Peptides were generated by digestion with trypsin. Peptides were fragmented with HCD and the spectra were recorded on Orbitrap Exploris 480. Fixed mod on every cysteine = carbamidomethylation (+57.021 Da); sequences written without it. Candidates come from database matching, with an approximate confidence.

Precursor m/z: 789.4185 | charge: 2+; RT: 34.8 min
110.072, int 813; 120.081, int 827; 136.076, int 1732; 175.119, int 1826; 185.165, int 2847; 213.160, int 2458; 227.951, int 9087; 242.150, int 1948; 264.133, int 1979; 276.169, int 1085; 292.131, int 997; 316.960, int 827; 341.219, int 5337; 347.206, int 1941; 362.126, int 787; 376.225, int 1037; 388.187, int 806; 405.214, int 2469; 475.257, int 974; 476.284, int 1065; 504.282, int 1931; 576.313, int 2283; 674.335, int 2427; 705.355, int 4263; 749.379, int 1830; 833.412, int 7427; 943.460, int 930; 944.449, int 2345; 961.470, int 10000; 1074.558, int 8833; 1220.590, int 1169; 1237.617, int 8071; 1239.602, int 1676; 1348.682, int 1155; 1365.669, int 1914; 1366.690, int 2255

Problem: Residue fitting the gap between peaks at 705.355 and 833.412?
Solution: The distance between the peaks is 128.057, which fits the residue mass of glutamine (Q), 128.059.

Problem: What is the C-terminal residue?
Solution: The residue is arginine (R).

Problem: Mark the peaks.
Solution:
  175.119 y1
  276.169 y2
  347.206 y3
  475.257 y4
  576.313 y5
  705.355 y6
  833.412 y7
  961.470 y8
  1074.558 y9
  1237.617 y10
  1365.669 y11
  213.160 b2
  341.219 b3
  504.282 b4
  943.460 y8-H2O
  944.449 y8-NH3
  1220.590 y10-NH3
  674.335 y11-H2O²⁺
  185.165 a2
  476.284 a4
  242.150 internal LQ
  264.133 internal QY-CO
  292.131 internal QY
  405.214 internal LQY
  136.076 immonium Y

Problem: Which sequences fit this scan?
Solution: VLQYLQQETQATR
ID confidence: 99%
Next best: n/a

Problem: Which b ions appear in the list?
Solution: b2, b3 and b4.

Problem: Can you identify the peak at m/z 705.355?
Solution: Ion: y6. m/z: 705.355. Corresponds to the last 6 residues (ETQATR), charge 1+.

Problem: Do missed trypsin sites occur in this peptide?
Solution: There are none.